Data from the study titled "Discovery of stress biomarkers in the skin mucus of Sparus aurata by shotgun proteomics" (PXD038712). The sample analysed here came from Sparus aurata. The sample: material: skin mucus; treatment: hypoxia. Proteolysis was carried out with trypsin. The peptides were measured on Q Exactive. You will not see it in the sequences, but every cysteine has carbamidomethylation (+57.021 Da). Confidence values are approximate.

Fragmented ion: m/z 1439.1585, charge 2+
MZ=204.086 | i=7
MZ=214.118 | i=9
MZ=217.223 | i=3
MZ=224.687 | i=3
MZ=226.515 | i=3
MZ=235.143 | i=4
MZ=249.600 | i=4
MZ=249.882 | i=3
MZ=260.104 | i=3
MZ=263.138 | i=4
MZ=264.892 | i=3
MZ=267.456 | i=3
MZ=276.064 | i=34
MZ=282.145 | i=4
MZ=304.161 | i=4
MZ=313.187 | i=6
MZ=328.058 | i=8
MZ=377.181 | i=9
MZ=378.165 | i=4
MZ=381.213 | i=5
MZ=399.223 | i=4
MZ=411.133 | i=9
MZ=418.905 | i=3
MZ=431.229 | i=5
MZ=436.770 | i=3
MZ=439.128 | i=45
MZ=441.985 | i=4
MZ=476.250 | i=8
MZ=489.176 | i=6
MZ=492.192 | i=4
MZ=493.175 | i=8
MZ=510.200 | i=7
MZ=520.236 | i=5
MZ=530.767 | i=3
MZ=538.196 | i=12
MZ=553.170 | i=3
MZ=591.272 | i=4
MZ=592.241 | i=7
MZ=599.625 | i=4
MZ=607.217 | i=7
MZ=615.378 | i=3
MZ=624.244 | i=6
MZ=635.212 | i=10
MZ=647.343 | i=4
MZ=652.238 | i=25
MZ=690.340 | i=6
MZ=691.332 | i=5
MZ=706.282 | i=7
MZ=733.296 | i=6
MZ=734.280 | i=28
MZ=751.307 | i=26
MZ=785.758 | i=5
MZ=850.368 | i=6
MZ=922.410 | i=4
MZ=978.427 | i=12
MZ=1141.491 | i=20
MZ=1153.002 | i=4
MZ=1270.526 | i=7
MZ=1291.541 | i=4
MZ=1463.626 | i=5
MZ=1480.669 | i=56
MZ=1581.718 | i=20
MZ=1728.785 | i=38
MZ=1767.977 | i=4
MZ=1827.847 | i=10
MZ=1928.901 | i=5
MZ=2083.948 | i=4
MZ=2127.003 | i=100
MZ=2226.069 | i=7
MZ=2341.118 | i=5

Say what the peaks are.
m/z 304.161: y(2) +ER
m/z 520.236: y(4) +SE
m/z 690.340: y(6) +GL
m/z 850.368: y(7) +C
m/z 978.427: y(9) +GA
m/z 1141.491: y(10) +Y
m/z 1270.526: y(11) +E
m/z 1480.669: y(13) +PL
m/z 1581.718: y(14) +T
m/z 1728.785: y(15) +F
m/z 1827.847: y(16) +V
m/z 1928.901: y(17) +T
m/z 2127.003: y(19) +PT
m/z 2226.069: y(20) +V
m/z 276.064: b(2) +CD
m/z 439.128: b(3) +Y
m/z 538.196: b(4) +V
m/z 652.238: b(5) +N
m/z 751.307: b(6) +V
m/z 635.212: b(5)-NH3
m/z 733.296: b(6)-H2O
m/z 734.280: b(6)-NH3
m/z 411.133: a(3)
m/z 510.200: a(4)
m/z 624.244: a(5)
m/z 214.118: internal VN
m/z 235.143: internal YV-CO
m/z 263.138: internal YV
m/z 313.187: internal VNV
m/z 377.181: internal YVN
m/z 378.165: internal DYV
m/z 399.223: internal VPTT
m/z 476.250: internal YVNV

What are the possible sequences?
CDYVNVPTTVFTPLEYGACGLSEER, 0.99

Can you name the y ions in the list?
y2, y4, y6, y7, y9, y10, y11, y13, y14, y15, y16, y17, y19 and y20.

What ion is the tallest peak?
Ion: y(19). m/z: 2127.003. Corresponds to the last 19 residues (PTTVFTPLEYGACGLSEER), charge 1+.

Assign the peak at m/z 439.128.
The signal at m/z 439.128 corresponds to b(3), namely the first 3 residues (CDY), charge 1+.

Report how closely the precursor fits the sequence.
Compared with the calculated m/z (1439.1571), the error amounts to +1.0 ppm.